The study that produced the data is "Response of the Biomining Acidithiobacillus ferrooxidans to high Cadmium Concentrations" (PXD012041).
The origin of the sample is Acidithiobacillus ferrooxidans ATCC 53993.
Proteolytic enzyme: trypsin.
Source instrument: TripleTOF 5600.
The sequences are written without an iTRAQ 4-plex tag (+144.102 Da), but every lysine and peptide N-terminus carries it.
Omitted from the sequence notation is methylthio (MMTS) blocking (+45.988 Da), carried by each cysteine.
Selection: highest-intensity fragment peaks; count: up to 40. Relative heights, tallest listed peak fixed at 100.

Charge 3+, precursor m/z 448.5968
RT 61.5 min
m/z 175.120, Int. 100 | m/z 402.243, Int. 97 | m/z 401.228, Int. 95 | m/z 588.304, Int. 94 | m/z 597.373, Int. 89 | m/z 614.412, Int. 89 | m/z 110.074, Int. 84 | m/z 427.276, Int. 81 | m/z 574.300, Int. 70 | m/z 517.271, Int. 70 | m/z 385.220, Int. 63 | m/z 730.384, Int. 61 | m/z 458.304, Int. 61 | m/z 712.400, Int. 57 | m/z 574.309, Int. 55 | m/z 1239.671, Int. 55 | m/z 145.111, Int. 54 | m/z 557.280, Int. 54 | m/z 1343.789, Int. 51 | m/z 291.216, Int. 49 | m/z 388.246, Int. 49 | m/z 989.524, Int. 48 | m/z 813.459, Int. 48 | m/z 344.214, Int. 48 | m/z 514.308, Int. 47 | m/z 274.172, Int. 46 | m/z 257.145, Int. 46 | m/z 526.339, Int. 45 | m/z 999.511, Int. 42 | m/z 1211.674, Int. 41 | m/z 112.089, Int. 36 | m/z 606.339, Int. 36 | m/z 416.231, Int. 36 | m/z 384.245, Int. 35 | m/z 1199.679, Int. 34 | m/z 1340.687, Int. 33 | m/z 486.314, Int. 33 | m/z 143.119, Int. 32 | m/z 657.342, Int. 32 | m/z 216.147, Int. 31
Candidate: AQGLTDAVLRR
Match confidence: 99%
PTMs: only the fixed ones
Chemical formula: C54[13C]3H102N19[15N]O17
Explained intensity: 40%
Cleavages seen: 5 of 10
Protein match: Triosephosphate isomerase (tpiA, B7J7U7)
Protein positions: 135-145
Protein's organism: Acidithiobacillus ferrooxidans
Order not fixed by the main ion series: Q2-G3, T5-D6, A7-R10
Labelled peaks:
m/z 175.120, Int. 100 <y1> | m/z 402.243, Int. 97 <unknown> | m/z 401.228, Int. 95 <b3> | m/z 588.304, Int. 94 <unknown> | m/z 597.373, Int. 89 <y5-NH3> | m/z 614.412, Int. 89 <y5> | m/z 110.074, Int. 84 <unknown> | m/z 427.276, Int. 81 <y3-NH3> | m/z 574.300, Int. 70 <unknown> | m/z 517.271, Int. 70 <unknown> | m/z 385.220, Int. 63 <unknown> | m/z 730.384, Int. 61 <b6> | m/z 458.304, Int. 61 <unknown> | m/z 712.400, Int. 57 <y6-NH3> | m/z 574.309, Int. 55 <unknown> | m/z 1239.671, Int. 55 <unknown> | m/z 145.111, Int. 54 <cleaved tag> | m/z 557.280, Int. 54 <unknown> | m/z 1343.789, Int. 51 <precursor> | m/z 291.216, Int. 49 <unknown> | m/z 388.246, Int. 49 <unknown> | m/z 989.524, Int. 48 <unknown> | m/z 813.459, Int. 48 <y7-NH3> | m/z 344.214, Int. 48 <unknown> | m/z 514.308, Int. 47 <b4> | m/z 274.172, Int. 46 <unknown> | m/z 257.145, Int. 46 <unknown> | m/z 526.339, Int. 45 <y4-NH3> | m/z 999.511, Int. 42 <unknown> | m/z 1211.674, Int. 41 <unknown> | m/z 112.089, Int. 36 <unknown> | m/z 606.339, Int. 36 <unknown> | m/z 416.231, Int. 36 <unknown> | m/z 384.245, Int. 35 <unknown> | m/z 1199.679, Int. 34 <unknown> | m/z 1340.687, Int. 33 <unknown> | m/z 486.314, Int. 33 <a4> | m/z 143.119, Int. 32 <unknown> | m/z 657.342, Int. 32 <unknown> | m/z 216.147, Int. 31 <b1>
Likely also present: RGTDTTGRLHELGIADQVR (5+), giving y4 517.271, b4 574.309, b8 989.524, b10 1239.671